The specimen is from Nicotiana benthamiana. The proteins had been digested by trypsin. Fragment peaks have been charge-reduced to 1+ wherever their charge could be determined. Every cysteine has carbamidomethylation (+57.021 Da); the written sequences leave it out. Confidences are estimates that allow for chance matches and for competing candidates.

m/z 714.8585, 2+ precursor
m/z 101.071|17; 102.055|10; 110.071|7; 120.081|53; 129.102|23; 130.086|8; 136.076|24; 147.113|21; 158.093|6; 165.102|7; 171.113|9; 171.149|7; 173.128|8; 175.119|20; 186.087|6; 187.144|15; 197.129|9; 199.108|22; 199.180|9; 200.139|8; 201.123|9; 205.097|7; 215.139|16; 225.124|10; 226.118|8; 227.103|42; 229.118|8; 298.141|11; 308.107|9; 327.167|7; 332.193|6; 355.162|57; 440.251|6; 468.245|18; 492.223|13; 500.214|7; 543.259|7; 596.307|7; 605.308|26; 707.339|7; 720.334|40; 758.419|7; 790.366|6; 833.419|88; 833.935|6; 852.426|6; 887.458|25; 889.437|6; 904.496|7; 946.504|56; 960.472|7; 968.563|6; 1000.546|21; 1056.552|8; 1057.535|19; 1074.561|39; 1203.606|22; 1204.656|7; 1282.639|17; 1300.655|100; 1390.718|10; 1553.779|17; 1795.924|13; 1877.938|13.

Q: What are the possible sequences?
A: GAPEQILDLCNAK
Certainty: 99%

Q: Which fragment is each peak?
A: {"101.071": "a2", "102.055": "immonium E", "129.102": "y1-H2O", "130.086": "y1-NH3", "147.113": "y1", "158.093": "int(NA-CO)", "186.087": "int(NA)", "199.108": "int(PE-CO)", "200.139": "y2-H2O", "201.123": "y2-NH3", "226.118": "b3", "227.103": "int(PE)", "229.118": "int(LD)", "298.141": "int(APE)", "327.167": "a4", "332.193": "y3", "355.162": "b4", "468.245": "int(PEQI)", "492.223": "y4", "596.307": "b6", "605.308": "y5", "720.334": "y6", "833.419": "y7", "946.504": "y8", "1056.552": "y9-H2O", "1057.535": "y9-NH3", "1074.561": "y9", "1203.606": "y10", "1282.639": "y11-H2O", "1300.655": "y11"}

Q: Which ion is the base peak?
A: m/z 1300.655 is due to y11, that is, the last 11 residues (PEQILDLCNAK), charge 1+.

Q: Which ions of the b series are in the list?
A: b3, b4 and b6.

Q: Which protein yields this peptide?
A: Plasma membrane ATPase (LOC104244523, A0A1U7YHG3, Nicotiana sylvestris), residues 427 to 439.

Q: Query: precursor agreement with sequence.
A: Error in ppm: -3.8 (calculated m/z 714.8612).